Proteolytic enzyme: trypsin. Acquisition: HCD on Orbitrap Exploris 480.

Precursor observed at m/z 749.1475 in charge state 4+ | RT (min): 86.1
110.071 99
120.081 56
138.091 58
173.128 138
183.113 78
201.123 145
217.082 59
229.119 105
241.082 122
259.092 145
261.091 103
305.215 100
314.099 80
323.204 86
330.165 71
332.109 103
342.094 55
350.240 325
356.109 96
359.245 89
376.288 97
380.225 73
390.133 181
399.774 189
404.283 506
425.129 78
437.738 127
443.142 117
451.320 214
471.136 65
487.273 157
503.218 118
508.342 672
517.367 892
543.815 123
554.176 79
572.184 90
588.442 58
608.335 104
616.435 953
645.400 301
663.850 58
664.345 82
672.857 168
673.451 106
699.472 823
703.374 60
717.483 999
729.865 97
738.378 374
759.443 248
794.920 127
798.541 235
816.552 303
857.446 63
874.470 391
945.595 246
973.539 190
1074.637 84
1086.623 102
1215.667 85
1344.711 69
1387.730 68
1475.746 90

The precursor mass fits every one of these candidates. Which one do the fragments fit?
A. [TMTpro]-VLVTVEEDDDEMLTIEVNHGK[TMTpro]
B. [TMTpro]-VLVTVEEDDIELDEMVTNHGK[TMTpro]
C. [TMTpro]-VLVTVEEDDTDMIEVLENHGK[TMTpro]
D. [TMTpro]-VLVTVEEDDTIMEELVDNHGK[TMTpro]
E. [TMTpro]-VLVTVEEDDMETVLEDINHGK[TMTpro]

D
How many b and y ions does each candidate match? 13 for A, 13 for B, 14 for C, 26 for D and 13 for E.

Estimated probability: 99%
Ions assigned:
* 451.320 = y1
* 508.342 = y2
* 645.400 = y3
* 323.204 = y3^2
* 759.443 = y4
* 380.225 = y4^2
* 874.470 = y5
* 437.738 = y5^2
* 973.539 = y6
* 487.273 = y6^2
* 1086.623 = y7
* 543.815 = y7^2
* 1215.667 = y8
* 608.335 = y8^2
* 1344.711 = y9
* 672.857 = y9^2
* 1475.746 = y10
* 738.378 = y10^2
* 794.920 = y11^2
* 404.283 = b1
* 517.367 = b2
* 616.435 = b3
* 717.483 = b4
* 816.552 = b5
* 945.595 = b6
* 1074.637 = b7
* 857.446 = y5-NH3
* 663.850 = y9-H2O^2
* 664.345 = y9-NH3^2
* 729.865 = y10-NH3^2
* 699.472 = b4-H2O
* 798.541 = b5-H2O
* 1387.730 = b10-H2O
* 376.288 = a1
* 588.442 = a3
* 173.128 = int. VT-CO
* 183.113 = int. VT-H2O
* 201.123 = int. VT
* 217.082 = int. DT
* 229.119 = int. VE
* 241.082 = int. EE-H2O
* 259.092 = int. EE
* 261.091 = int. ME
* 314.099 = int. DDT-H2O
* 330.165 = int. TVE
* 332.109 = int. DDT
* 390.133 = int. MEE
* 503.218 = int. IMEE
* 110.071 = Imm-H
* 305.215 = cleaved tag